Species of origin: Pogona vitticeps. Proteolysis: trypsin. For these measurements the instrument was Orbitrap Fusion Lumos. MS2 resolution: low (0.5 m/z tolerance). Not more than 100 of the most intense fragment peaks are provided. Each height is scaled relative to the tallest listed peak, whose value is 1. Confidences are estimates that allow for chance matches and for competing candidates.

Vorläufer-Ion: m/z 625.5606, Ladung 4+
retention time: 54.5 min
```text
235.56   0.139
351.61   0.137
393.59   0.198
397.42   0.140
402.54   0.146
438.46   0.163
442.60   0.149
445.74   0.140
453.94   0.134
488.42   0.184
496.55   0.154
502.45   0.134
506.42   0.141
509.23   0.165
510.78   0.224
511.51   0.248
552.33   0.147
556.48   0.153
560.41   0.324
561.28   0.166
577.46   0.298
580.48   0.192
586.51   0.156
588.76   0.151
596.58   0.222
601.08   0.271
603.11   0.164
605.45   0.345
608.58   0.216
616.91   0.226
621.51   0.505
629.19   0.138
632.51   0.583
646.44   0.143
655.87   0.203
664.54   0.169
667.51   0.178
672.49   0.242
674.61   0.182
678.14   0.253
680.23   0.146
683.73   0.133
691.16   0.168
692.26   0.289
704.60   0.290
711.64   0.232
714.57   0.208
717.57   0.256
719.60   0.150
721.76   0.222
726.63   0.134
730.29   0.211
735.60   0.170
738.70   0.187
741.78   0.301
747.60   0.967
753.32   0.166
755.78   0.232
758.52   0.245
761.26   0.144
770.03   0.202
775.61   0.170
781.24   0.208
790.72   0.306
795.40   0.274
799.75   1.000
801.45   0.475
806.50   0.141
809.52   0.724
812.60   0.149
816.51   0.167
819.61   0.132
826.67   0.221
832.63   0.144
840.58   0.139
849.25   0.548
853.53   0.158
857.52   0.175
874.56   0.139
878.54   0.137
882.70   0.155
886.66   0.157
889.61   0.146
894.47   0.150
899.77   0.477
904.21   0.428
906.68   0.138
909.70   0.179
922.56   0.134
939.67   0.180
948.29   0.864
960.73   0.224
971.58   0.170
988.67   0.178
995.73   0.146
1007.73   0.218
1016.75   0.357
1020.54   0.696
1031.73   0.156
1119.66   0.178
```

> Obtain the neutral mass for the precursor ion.
Taking the proton mass 1.00728 off the m/z and then multiplying by 4 gives 2498.213 Da.

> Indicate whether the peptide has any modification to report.
Yes, list carbamidomethylation on C2.

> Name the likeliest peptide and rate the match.
#1 VC(cam)HAHPTVSEAFREANLAASFGK, probability 0.99

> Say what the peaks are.
y5 = 509.23, y6 = 580.48, b5 = 605.45, y18+++ = 632.51, y12++ = 655.87, y15++ = 799.75, y16++ = 849.25, y9 = 878.54, y17++ = 899.77, b16++ = 904.21, y18++ = 948.29, b17++ = 960.73, y19++ = 1016.75, b19++ = 1031.73

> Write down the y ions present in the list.
y5, y6, y9, y12, y15, y16, y17, y18 and y19.

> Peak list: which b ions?
b5, b16, b17 and b19.